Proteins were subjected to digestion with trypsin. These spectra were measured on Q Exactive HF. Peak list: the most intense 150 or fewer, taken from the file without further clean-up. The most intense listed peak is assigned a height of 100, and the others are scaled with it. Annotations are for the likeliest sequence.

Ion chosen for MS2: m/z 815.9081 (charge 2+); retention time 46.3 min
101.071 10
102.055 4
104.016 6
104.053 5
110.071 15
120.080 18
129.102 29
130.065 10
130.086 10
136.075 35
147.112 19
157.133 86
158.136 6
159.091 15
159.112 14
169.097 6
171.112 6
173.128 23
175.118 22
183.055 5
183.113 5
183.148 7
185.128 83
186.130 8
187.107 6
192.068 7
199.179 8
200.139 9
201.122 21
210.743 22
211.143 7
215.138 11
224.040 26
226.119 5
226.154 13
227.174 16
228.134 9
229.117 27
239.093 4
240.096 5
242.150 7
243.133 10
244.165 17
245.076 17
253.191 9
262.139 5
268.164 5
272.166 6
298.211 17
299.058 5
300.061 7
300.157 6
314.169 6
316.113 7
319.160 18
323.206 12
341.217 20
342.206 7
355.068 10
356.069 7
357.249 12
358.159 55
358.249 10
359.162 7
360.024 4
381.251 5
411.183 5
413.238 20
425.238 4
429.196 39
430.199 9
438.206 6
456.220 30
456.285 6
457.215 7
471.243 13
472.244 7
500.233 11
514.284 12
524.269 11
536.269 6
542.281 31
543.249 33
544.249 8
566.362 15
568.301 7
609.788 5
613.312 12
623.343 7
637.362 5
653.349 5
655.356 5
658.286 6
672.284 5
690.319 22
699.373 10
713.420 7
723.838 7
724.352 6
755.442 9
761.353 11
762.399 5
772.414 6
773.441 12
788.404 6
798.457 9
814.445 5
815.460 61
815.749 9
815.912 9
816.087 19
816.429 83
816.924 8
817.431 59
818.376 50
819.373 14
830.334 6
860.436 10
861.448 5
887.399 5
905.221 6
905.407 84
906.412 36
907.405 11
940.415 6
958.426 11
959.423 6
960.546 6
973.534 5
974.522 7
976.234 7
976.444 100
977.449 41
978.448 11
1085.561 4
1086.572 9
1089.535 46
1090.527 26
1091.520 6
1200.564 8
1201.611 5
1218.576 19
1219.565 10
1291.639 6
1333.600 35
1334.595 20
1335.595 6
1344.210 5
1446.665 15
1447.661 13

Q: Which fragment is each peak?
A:
147.112 y(1) +K
262.139 y(2) +D
319.160 y(3) +G
456.220 y(4) +H
543.249 y(5) +S
690.319 y(6) +F
761.353 y(7) +A
818.376 y(8) +G
905.407 y(9) +S
976.444 y(10) +A
1089.535 y(11) +L
1218.576 y(12) +E
609.788 y(12)²⁺
1333.600 y(13) +D
723.838 y(14)²⁺ +L
185.128 b(2) +AI
298.211 b(3) +L
413.238 b(4) +D
542.281 b(5) +E
655.356 b(6) +L
129.102 y(1)-H2O
130.086 y(1)-NH3
438.206 y(4)-H2O
887.399 y(9)-H2O
958.426 y(10)-H2O
1200.564 y(12)-H2O
524.269 b(5)-H2O
157.133 a(2)
514.284 a(5)
199.179 int(IL-CO)
201.122 int(LD-CO)
215.138 int(EL-CO)
227.174 int(IL)
229.117 int(LD)
243.133 int(EL)
245.076 int(DE)
314.169 int(ELA)
358.159 int(LDE)
429.196 int(DELA)
471.243 int(ILDE)
102.055 imm(E)
110.071 imm(H)
120.080 imm(F)
158.136 a(2) isotope
186.130 b(2) isotope
359.162 int(LDE) isotope
430.199 int(DELA) isotope
472.244 int(ILDE) isotope
544.249 y(5) isotope
819.373 y(8) isotope
906.412 y(9) isotope
959.423 y(10)-H2O isotope
977.449 y(10) isotope
978.448 y(10) 2nd isotope
1334.595 y(13) isotope
1335.595 y(13) 2nd isotope

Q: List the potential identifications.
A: AILDELASGAFSHGDK
Reliability: secure

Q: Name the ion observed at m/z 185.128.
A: m/z 185.128 represents b(2), namely the first 2 residues (AI), charge 1+.

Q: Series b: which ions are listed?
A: b2, b3, b4, b5 and b6.

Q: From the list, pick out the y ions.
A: y1, y2, y3, y4, y5, y6, y7, y8, y9, y10, y11, y12, y13 and y14.

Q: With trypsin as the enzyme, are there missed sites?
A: No missed cleavages.